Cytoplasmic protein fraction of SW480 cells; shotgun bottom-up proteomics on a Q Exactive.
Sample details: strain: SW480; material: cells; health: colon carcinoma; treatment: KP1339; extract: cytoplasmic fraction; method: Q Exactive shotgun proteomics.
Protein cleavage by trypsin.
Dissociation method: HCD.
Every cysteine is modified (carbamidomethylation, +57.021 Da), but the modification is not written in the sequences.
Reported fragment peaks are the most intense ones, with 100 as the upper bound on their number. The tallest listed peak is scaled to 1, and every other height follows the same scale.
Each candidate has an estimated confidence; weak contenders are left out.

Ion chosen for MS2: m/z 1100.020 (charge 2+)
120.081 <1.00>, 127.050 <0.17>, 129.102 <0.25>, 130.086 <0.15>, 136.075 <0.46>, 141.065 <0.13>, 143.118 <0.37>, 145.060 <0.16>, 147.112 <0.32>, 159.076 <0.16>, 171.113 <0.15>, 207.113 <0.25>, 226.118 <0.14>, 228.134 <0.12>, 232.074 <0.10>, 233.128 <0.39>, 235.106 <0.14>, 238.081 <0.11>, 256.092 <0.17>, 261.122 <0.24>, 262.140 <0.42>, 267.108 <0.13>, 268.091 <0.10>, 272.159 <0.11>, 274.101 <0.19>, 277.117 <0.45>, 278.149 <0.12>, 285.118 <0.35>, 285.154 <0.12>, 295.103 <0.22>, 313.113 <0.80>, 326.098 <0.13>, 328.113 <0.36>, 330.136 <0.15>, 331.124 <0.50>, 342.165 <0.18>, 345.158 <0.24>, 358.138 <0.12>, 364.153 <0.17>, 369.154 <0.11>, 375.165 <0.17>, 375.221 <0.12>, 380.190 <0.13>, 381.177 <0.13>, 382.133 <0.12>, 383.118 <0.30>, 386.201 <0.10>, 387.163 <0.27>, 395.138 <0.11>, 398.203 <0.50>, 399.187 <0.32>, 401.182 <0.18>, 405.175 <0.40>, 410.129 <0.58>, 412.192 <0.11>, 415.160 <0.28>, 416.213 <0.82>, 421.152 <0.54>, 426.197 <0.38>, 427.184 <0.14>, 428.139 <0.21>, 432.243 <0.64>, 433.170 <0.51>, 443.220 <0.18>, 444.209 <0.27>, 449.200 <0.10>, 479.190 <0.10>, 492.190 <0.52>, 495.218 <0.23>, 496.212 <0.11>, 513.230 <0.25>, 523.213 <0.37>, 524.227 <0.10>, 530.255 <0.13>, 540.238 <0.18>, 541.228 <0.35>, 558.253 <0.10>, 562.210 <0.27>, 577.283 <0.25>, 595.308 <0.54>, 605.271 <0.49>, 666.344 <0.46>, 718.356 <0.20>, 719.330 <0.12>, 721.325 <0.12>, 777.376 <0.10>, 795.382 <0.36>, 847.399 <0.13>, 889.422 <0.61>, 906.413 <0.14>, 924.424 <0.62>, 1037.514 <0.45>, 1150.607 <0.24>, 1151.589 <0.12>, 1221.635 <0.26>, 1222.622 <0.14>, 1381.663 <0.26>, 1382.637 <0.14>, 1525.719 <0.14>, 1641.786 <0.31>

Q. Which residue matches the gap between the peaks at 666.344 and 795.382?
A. The two peaks differ by 129.038; this matches glutamate (E), residue mass 129.043.

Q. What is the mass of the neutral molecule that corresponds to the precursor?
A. Multiplying (m/z − 1.00728) by 2 gives a neutral mass of 2198.025 Da.

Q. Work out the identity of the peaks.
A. y1 (147.112); y2 (262.140); y3 (375.221); y4 (432.243); y5 (595.308); y6 (666.344); y7 (795.382); y8 (924.424); y9 (1037.514); y10 (1150.607); y11 (1221.635); y12 (1381.663); y14 (1641.786); b3 (274.101); b4 (331.124); b5 (444.209); b6 (558.253); y1-H2O (129.102); y1-NH3 (130.086); y7-H2O (777.376); y8-H2O (906.413); b3-H2O (256.092); b4-H2O (313.113); b5-H2O (426.197); b5-NH3 (427.184); b6-H2O (540.238); b6-NH3 (541.228); a2 (145.060); a5 (416.213); a6 (530.255); int(TGI) (272.159); int(GIN) (285.154); int(CAL) (345.158); int(NPY) (375.165); int(TGIN) (386.201); int(YCA) (395.138); int(PYC) (421.152); int(YGLD) (449.200); int(PYCA) (492.190); int(PYCAL) (605.271); int(PYCALI) (718.356); Imm-Y (136.075)

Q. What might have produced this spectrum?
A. N(+0.98)GTGINPYCALIEEAYGLDK
How sure: 99%